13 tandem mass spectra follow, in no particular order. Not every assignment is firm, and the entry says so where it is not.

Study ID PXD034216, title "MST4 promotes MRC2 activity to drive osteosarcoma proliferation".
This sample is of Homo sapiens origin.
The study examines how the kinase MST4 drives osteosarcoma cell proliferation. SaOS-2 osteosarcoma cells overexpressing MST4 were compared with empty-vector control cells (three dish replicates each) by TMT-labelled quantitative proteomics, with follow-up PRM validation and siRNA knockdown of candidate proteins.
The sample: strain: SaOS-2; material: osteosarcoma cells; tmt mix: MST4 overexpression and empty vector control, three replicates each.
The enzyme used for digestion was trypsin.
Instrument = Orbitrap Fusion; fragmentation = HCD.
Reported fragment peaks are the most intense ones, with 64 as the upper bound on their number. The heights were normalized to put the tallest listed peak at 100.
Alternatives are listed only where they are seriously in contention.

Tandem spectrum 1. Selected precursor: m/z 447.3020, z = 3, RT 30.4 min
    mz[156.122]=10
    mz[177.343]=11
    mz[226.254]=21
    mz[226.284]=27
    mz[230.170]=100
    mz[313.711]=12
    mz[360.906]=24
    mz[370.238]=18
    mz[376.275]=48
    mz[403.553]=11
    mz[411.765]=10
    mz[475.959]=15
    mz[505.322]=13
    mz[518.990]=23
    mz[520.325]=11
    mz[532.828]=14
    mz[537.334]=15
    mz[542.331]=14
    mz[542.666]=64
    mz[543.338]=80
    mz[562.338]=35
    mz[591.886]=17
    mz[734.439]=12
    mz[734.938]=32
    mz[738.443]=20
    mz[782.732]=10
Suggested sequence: unidentified

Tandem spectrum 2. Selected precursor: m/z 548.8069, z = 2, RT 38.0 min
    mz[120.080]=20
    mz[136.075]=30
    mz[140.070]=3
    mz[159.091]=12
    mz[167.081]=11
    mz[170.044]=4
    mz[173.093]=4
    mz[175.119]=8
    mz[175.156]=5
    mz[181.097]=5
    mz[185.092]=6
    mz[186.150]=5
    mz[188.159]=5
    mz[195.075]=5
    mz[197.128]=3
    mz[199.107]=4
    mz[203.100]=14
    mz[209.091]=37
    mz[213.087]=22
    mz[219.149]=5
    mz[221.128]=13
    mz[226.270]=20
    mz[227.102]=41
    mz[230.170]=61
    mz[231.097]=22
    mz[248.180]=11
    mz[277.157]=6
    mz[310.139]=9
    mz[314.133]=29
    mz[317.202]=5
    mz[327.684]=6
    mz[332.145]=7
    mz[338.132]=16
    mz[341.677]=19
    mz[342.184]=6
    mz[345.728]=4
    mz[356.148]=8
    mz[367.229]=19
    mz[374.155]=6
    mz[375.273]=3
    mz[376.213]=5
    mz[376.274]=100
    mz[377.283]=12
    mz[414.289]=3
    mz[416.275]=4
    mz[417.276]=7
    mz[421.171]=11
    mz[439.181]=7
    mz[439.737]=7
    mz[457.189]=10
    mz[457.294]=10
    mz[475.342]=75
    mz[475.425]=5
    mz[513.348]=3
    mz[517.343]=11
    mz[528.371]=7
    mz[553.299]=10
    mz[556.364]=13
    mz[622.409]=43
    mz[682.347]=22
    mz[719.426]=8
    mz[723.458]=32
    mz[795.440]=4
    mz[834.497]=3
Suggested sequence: (+42.01)-TTETFVK(+229.16), 60%
Fragment ions: y1 (376.274); y2 (475.342); y3 (622.409); y4 (723.458); b3 (374.155); y5-H2O (834.497); b2-H2O (227.102); b3-H2O (356.148); b4-H2O (457.189); internal-TET-H2O (314.133); internal-TET (332.145); imm(F) (120.080); whole tag (230.170)

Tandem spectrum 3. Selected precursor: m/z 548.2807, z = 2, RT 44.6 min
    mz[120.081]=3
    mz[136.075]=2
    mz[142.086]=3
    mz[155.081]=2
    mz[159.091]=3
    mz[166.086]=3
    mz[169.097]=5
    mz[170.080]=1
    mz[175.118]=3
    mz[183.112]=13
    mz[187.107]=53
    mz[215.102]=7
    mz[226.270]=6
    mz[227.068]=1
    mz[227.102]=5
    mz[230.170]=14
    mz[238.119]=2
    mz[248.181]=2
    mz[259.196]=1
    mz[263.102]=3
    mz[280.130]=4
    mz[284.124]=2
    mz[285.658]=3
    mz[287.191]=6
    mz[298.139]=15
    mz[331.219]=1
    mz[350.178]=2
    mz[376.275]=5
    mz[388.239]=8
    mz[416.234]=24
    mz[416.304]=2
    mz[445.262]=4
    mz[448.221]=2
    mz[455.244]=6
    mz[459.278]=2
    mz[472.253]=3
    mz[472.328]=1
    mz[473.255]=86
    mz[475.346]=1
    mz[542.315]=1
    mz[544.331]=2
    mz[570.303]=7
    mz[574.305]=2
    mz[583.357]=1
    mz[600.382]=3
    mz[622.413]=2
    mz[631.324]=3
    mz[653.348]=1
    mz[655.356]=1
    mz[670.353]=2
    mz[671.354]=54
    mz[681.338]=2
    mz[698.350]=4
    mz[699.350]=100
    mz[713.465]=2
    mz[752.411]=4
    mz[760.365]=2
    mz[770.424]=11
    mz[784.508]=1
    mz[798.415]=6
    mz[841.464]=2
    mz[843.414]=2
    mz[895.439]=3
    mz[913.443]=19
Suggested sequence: unidentified

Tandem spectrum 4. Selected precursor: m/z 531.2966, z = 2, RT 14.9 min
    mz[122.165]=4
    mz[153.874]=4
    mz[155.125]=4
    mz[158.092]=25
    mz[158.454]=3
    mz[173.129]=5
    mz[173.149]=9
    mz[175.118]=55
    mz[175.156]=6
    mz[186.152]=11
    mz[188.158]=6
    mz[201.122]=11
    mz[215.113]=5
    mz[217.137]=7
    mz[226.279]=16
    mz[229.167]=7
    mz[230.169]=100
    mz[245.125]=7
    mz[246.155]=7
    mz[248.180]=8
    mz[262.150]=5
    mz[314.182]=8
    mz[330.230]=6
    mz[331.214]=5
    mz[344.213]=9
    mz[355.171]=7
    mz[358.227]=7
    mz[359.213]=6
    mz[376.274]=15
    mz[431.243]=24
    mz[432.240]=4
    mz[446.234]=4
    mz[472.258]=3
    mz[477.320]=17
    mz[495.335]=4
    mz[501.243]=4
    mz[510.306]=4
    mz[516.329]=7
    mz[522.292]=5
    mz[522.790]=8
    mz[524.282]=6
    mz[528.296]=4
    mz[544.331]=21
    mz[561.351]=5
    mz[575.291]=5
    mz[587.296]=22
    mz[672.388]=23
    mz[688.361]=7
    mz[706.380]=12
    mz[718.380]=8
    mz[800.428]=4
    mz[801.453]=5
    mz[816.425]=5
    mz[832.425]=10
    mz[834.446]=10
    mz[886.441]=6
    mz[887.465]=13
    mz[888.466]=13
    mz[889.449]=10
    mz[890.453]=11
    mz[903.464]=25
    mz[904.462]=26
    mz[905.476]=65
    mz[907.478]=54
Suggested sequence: (+229.16)-NSLQQSR, 85%
Modifications: a TMT 6/10/11-plex tag on the N-terminus | Calculated monoisotopic mass: 1060.5828 Da | Mass error: -3.9 ppm | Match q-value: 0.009
Fragment ions: y1 (175.118); y2 (262.150); y6 (718.380); b1 (344.213); b2 (431.243); b3 (544.331); b4 (672.388); b6 (887.465); y1-NH3 (158.092); y2-NH3 (245.125); y4-NH3 (501.243); a3 (516.329); precursor-H2O 2+ (522.292); precursor-NH3 2+ (522.790); whole tag (230.169); b6 isotope (888.466)

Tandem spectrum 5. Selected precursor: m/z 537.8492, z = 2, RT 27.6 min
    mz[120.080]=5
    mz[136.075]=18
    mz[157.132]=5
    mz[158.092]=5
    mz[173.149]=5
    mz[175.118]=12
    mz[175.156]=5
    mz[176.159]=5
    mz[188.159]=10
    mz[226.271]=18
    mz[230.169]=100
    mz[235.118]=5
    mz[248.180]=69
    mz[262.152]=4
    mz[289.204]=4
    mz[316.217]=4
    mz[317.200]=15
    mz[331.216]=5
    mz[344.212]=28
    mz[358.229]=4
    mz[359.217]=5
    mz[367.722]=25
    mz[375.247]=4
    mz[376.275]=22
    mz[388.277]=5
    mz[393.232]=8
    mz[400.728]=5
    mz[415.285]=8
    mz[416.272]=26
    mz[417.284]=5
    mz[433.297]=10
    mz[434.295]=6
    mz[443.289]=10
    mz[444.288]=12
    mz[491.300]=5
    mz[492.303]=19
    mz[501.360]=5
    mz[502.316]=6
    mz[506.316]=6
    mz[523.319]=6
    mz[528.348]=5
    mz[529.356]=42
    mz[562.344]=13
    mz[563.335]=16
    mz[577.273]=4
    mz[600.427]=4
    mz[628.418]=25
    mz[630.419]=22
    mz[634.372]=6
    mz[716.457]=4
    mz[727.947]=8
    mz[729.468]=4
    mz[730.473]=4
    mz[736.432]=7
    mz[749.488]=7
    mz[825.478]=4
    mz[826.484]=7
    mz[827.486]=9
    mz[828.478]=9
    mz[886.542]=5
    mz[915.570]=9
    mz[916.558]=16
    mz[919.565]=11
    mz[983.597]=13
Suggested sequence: unidentified

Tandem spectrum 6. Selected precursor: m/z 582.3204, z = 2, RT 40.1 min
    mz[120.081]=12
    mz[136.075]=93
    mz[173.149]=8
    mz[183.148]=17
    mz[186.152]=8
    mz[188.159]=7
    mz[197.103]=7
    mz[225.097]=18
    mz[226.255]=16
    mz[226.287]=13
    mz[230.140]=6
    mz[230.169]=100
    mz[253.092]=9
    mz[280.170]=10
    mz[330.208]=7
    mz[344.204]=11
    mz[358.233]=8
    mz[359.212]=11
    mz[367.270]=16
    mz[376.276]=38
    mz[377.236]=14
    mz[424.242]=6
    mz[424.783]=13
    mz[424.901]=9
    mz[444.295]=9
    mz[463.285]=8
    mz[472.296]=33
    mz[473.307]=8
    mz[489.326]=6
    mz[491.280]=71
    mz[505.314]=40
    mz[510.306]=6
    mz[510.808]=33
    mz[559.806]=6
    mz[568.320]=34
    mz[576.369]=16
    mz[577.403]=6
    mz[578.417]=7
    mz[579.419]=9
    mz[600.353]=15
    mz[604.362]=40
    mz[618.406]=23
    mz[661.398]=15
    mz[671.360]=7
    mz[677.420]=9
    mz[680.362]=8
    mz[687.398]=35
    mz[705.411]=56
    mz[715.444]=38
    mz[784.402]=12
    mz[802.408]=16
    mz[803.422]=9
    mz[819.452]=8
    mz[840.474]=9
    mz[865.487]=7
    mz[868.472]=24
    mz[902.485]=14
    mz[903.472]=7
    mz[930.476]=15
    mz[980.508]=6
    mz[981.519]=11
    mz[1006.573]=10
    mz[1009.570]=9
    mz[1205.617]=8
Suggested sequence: no peptide assigned

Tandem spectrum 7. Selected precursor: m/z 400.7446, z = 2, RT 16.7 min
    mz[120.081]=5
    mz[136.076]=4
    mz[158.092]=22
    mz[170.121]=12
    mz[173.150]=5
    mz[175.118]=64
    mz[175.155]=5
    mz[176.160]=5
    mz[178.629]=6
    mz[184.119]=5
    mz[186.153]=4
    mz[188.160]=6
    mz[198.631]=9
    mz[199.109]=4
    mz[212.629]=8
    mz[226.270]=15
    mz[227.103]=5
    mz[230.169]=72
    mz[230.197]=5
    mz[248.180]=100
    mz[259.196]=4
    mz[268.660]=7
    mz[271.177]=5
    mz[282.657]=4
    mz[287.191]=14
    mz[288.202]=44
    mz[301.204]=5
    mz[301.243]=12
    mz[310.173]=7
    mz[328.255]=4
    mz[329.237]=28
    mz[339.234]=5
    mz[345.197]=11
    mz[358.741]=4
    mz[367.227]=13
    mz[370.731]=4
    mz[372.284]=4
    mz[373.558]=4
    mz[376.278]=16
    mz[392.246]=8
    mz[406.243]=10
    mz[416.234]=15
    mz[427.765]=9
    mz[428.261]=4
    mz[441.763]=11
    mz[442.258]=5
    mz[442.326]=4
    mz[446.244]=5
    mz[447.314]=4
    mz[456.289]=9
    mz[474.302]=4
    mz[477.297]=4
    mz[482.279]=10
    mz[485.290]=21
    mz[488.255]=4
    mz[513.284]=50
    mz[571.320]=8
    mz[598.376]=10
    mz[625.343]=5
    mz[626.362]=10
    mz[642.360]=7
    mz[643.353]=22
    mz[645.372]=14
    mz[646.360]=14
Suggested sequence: not identified

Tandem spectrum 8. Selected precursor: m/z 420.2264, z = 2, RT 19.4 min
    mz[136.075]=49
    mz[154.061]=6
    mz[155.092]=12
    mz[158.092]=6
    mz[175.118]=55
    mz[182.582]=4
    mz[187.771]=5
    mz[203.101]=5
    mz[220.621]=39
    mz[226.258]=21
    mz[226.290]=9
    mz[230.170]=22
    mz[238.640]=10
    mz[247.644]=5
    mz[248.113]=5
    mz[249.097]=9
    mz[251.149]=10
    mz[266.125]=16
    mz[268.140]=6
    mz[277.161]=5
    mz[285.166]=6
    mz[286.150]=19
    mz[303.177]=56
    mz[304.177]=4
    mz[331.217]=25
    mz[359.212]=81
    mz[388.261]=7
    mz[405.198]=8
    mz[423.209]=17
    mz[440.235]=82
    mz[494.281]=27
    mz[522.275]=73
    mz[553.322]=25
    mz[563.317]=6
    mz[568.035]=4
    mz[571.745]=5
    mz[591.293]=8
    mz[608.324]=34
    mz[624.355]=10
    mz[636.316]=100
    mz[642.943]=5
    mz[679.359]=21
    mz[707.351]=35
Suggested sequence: no peptide assigned

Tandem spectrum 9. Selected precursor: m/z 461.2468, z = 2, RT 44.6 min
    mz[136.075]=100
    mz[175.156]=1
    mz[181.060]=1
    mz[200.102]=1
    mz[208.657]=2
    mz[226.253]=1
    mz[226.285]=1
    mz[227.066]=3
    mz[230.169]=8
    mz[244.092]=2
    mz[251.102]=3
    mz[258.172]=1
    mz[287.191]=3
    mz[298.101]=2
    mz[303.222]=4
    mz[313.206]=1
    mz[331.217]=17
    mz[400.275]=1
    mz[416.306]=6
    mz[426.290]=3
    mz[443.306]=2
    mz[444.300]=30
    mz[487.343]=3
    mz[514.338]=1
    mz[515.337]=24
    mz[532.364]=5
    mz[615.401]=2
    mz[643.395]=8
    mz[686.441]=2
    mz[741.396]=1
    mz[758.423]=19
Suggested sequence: no peptide assigned

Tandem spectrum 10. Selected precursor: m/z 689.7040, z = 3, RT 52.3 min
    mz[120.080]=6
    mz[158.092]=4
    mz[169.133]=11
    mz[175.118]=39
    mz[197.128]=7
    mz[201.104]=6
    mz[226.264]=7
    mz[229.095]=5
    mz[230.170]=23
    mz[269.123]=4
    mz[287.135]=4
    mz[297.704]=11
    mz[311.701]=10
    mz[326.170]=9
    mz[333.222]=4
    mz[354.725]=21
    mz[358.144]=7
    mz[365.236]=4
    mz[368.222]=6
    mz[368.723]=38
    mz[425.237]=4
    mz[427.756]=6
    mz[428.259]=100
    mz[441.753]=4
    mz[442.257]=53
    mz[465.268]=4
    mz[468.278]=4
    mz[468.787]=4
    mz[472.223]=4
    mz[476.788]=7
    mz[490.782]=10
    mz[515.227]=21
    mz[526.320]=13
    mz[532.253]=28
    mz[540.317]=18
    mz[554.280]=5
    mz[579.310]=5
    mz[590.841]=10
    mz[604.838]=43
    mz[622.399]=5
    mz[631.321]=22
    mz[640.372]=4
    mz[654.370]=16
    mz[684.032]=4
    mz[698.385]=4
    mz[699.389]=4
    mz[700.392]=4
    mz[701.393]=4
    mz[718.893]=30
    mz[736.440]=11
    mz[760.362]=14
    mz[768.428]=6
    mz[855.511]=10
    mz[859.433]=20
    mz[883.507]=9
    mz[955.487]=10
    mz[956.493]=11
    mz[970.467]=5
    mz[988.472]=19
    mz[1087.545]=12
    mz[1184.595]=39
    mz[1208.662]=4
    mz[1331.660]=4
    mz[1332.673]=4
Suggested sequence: unassigned

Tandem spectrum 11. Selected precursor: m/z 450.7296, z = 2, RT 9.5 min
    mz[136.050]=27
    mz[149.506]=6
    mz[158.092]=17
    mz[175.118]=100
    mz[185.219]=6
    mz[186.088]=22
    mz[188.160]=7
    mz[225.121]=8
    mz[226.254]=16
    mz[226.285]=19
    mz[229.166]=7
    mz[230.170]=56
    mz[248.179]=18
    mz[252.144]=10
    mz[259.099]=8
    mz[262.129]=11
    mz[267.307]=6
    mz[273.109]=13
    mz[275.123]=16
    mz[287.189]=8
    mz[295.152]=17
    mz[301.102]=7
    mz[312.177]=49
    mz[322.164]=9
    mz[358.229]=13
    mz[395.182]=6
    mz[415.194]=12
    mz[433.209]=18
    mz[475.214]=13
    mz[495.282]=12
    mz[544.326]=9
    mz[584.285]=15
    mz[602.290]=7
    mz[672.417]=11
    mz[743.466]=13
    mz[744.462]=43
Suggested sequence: no reliable match

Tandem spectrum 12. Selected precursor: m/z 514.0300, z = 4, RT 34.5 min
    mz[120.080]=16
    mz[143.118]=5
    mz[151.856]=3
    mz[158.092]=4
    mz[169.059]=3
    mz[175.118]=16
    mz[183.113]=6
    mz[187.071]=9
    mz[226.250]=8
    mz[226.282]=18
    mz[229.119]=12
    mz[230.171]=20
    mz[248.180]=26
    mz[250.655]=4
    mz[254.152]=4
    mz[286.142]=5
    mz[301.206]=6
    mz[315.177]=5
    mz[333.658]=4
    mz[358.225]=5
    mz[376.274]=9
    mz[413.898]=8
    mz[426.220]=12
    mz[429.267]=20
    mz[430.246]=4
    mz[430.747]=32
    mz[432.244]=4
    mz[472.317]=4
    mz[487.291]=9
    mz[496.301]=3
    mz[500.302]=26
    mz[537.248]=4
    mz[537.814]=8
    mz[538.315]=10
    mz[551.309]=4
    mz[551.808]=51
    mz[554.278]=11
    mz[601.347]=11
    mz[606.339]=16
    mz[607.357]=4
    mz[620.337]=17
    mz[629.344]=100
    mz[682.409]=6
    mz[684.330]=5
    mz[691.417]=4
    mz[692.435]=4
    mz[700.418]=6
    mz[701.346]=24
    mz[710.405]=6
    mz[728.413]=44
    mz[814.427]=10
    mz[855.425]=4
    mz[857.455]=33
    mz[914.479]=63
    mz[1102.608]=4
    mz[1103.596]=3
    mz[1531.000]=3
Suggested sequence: no peptide assigned

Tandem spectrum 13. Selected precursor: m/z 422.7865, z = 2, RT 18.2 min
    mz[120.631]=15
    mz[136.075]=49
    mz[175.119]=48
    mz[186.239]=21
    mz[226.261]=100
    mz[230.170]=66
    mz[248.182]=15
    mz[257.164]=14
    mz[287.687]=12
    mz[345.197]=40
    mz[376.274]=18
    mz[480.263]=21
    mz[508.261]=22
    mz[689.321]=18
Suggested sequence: not identified